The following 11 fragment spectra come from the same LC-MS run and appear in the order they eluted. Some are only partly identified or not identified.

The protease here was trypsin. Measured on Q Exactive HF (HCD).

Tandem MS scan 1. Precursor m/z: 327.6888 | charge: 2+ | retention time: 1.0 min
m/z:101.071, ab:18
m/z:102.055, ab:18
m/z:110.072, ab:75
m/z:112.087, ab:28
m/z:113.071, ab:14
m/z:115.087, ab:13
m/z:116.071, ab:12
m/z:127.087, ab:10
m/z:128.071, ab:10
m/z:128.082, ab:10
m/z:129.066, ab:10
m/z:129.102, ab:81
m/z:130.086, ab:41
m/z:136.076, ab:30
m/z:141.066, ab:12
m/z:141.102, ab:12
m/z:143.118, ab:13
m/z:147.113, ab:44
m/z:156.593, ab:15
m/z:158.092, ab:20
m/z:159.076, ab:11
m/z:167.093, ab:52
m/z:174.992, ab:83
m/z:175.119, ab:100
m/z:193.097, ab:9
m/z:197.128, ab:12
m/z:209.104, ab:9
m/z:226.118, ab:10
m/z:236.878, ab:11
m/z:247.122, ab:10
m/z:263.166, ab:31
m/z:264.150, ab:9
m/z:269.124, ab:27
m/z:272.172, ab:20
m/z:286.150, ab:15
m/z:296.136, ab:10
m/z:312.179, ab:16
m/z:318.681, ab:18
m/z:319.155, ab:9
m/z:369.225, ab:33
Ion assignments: none made
Peptide: not identified
Measured neutral mass: 653.363 Da

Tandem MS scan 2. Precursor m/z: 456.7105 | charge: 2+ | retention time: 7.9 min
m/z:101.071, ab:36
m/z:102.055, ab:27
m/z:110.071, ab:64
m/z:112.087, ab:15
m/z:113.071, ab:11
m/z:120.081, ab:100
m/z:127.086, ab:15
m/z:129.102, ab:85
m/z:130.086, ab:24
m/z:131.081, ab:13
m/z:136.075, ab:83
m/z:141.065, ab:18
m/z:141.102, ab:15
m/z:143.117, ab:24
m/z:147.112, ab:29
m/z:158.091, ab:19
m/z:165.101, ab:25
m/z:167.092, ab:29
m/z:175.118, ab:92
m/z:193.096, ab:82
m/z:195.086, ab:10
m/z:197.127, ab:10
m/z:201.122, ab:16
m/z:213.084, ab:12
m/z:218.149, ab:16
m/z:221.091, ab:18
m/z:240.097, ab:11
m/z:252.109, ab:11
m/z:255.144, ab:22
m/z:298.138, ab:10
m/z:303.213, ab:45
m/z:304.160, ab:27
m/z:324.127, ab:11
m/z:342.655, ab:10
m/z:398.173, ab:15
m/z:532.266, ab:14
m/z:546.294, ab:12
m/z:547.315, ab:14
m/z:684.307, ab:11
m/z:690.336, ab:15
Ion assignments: none made
Peptide: no confident match
Measured neutral mass: 911.406 Da

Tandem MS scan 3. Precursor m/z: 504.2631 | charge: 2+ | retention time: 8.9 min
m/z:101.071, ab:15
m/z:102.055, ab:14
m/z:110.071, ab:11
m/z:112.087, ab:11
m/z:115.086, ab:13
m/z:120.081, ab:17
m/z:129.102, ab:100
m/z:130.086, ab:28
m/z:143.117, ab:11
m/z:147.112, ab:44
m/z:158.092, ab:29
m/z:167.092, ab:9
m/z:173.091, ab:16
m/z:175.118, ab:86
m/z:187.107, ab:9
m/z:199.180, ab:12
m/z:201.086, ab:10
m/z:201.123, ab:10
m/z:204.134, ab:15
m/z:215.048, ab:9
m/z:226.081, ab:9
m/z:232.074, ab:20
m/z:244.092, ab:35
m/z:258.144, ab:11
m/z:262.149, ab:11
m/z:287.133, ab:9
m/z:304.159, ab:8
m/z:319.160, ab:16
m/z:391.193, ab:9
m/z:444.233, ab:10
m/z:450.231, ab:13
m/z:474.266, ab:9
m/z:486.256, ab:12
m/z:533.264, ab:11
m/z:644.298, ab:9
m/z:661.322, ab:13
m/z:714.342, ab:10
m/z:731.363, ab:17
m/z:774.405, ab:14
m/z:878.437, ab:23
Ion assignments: none made
Peptide: unassigned
Measured neutral mass: 1006.512 Da

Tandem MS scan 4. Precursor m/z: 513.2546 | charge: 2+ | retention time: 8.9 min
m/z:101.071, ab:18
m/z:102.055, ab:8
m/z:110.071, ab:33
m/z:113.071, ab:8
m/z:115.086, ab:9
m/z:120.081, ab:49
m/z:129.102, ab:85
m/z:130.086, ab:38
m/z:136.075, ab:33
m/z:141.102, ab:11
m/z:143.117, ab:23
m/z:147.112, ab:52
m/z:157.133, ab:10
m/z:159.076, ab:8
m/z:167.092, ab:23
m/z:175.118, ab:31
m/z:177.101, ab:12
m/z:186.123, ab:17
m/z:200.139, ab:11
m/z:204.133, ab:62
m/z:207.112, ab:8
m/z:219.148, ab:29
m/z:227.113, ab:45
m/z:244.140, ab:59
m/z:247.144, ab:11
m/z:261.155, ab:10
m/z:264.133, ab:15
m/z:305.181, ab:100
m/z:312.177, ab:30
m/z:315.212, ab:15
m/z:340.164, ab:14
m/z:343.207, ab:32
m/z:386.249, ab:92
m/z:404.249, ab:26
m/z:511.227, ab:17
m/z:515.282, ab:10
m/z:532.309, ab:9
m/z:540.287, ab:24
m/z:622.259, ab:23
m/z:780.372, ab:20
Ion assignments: none made
Peptide: not identified
Measured neutral mass: 1024.495 Da

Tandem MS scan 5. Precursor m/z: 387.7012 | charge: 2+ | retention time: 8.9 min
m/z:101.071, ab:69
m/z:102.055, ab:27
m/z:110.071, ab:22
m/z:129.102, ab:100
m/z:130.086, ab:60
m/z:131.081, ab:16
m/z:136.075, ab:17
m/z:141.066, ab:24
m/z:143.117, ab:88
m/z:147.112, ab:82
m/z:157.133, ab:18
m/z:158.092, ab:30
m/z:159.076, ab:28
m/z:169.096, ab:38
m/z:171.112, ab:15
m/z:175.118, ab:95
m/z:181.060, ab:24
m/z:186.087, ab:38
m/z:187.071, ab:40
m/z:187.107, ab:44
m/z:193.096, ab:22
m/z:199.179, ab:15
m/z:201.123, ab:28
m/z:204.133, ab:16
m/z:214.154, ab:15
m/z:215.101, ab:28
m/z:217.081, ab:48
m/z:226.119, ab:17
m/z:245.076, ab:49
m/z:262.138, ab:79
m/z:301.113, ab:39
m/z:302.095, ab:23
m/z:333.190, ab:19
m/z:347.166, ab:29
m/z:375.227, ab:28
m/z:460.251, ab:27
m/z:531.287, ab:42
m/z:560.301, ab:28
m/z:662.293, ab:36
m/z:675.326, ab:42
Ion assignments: y1-H2O 129.102; y1-NH3 130.086; y1 147.112; a2 187.107; b2 215.101; y2 262.138; int(DAN) 301.113; y5 560.301; y6 675.326
Peptide: VDANLDK, probability 0.90
Formula: C32H55N9O13; Precursor error: -5.3 ppm; Bonds covered: 4 of 6; Measured neutral mass: 773.388 Da

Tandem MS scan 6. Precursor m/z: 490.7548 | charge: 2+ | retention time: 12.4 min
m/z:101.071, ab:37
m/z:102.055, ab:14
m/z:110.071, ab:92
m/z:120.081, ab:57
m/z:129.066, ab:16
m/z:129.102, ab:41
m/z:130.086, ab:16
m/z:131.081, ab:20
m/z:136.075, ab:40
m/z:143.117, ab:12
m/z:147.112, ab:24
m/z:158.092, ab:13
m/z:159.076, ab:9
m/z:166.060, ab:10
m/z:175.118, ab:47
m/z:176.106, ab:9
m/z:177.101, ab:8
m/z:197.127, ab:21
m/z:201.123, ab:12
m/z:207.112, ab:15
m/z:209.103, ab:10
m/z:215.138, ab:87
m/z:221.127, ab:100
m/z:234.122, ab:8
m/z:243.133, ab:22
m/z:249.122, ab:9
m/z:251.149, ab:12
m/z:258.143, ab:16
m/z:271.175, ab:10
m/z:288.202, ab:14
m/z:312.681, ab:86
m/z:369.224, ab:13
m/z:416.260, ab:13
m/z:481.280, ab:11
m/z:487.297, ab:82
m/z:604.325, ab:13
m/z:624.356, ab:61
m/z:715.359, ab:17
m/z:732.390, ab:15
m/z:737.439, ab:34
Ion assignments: Imm-Q 101.071; Imm-E 102.055; Imm-F 120.081; y1-H2O 129.102; y1-NH3 130.086; y1 147.112; a2 221.127; b2 249.122; y2-NH3 258.143; y5 604.325; y6-NH3 715.359; y6 732.390
Peptide: TFQESLQK, probability 0.65
Measured neutral mass: 979.495 Da

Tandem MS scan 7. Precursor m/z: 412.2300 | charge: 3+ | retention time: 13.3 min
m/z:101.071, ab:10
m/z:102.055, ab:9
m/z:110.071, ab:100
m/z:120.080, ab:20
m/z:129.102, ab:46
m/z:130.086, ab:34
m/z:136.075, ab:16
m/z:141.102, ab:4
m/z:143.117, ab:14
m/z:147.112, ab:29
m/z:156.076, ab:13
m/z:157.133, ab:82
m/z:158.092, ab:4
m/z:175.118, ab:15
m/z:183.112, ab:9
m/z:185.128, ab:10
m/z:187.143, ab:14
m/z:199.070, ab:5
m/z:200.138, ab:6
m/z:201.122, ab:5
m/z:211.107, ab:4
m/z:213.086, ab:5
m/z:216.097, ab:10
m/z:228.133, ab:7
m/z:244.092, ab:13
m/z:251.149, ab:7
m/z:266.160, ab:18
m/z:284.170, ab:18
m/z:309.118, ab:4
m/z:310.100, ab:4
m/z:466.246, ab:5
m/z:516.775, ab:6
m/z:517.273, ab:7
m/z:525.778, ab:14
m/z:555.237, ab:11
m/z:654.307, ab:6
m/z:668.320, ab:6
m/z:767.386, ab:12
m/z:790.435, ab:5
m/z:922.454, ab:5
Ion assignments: none made
Peptide: no peptide assigned
Measured neutral mass: 1233.668 Da

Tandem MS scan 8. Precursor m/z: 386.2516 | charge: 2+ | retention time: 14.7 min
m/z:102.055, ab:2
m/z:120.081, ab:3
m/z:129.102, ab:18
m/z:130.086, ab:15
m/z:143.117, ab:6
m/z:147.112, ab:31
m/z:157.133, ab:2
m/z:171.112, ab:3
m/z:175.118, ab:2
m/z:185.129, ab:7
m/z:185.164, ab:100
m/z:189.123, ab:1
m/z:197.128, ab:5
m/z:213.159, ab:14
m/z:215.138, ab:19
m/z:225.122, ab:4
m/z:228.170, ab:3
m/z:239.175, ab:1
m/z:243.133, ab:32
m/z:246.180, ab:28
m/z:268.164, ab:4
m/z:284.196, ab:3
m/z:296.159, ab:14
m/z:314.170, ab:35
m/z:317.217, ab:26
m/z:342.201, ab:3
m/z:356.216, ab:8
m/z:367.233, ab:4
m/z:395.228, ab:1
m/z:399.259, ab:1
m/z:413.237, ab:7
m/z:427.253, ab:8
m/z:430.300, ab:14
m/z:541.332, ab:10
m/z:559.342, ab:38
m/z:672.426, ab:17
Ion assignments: Imm-E 102.055; y1-H2O 129.102; y1-NH3 130.086; int(AV-CO) 143.117; y1 147.112; int(IA-CO) 157.133; int(AV) 171.112; int(IA) 185.129; a2 185.164; b2 213.159; int(IE-CO) 215.138; int(IE-H2O) 225.122; y2-H2O 228.170; int(IE) 243.133; y2 246.180; int(IAV) 284.196; int(EIA-H2O) 296.159; int(EIA) 314.170; y3 317.217; b3 342.201; int(IEI) 356.216; int(EIAV) 413.237; int(IEIA) 427.253; y4 430.300; y5-H2O 541.332; y5 559.342; y6 672.426
Peptide: VIEIAVK, probability 0.95
Formula: C36H66N8O10; Precursor error: -2.0 ppm; Bonds covered: 6 of 6; Measured neutral mass: 770.489 Da

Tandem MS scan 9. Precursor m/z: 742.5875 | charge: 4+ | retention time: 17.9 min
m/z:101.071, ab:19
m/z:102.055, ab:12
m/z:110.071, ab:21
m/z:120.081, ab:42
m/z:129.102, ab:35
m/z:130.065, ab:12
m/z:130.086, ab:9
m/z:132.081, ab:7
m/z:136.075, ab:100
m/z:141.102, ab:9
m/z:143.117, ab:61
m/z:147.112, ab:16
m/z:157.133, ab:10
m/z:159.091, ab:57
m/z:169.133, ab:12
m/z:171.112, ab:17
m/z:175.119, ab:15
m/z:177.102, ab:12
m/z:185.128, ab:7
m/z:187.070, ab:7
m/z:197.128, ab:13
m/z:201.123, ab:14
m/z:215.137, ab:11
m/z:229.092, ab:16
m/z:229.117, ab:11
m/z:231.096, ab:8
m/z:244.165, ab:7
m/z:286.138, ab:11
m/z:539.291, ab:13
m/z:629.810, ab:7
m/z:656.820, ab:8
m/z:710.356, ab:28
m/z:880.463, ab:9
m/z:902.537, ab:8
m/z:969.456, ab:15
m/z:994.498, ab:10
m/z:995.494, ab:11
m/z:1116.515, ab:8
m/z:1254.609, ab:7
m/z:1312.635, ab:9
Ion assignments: none made
Peptide: no reliable match
Measured neutral mass: 2966.321 Da

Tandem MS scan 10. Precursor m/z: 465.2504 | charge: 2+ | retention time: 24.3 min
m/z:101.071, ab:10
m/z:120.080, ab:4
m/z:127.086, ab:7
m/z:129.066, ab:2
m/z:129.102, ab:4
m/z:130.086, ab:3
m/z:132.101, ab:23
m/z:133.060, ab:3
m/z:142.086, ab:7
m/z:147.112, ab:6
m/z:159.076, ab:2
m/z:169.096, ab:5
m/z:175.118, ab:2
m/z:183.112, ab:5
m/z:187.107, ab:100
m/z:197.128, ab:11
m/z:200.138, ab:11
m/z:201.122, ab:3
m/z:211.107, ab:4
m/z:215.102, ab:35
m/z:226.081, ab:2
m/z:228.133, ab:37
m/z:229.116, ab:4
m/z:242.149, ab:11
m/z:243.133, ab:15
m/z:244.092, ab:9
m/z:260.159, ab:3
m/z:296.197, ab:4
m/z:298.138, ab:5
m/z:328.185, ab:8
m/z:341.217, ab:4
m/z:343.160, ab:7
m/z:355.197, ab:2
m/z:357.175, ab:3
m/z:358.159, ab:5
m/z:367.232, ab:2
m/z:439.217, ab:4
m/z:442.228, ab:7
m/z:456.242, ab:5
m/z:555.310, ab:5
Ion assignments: Imm-Q 101.071; y1 132.101; a2 187.107; int(LN-CO) 200.138; int(LD-CO) 201.122; b2 215.102; int(LN) 228.133; int(LD) 229.116; y2-H2O 242.149; y2-NH3 243.133; int(DQ) 244.092; y2 260.159; b3 328.185; int(LNL) 341.217; int(NLD) 343.160; y3-H2O 357.175; y3-NH3 358.159; b4 442.228; parent-H2O++ 456.242; b5 555.310
Peptide: DVLNLDQL, probability 0.95
Formula: C40H68N10O15; Precursor error: -0.3 ppm; Bonds covered: 6 of 7; Measured neutral mass: 928.486 Da

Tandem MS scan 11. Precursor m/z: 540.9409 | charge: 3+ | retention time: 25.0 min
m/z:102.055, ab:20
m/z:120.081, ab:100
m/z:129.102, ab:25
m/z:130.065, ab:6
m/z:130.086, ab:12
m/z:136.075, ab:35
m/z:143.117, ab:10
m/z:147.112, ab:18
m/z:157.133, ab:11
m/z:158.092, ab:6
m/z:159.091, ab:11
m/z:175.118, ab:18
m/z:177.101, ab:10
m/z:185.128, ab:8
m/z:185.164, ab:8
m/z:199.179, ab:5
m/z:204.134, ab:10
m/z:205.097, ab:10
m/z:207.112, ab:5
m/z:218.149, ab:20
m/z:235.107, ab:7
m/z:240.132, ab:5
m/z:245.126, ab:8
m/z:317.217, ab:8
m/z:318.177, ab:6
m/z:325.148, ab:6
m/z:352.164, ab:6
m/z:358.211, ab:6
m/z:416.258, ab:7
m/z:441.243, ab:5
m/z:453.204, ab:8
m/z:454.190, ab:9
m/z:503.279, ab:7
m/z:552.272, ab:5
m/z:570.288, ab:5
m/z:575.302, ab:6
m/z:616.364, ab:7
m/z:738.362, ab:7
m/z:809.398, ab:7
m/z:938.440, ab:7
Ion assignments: Imm-E 102.055; y1-H2O 129.102; y1-NH3 130.086; Imm-Y 136.075; y1 147.112; a2 158.092; y2 218.149; y3 317.217; b5-H2O 453.204; b5-NH3 454.190; b6-H2O 552.272; b6 570.288; y5 575.302; y6 738.362; y7 809.398; y8 938.440
Peptide: QGLGDVIEAYEEVAK, probability 0.99
Formula: C71H113N17O26; Precursor error: -2.1 ppm; Bonds covered: 8 of 14; Measured neutral mass: 1619.801 Da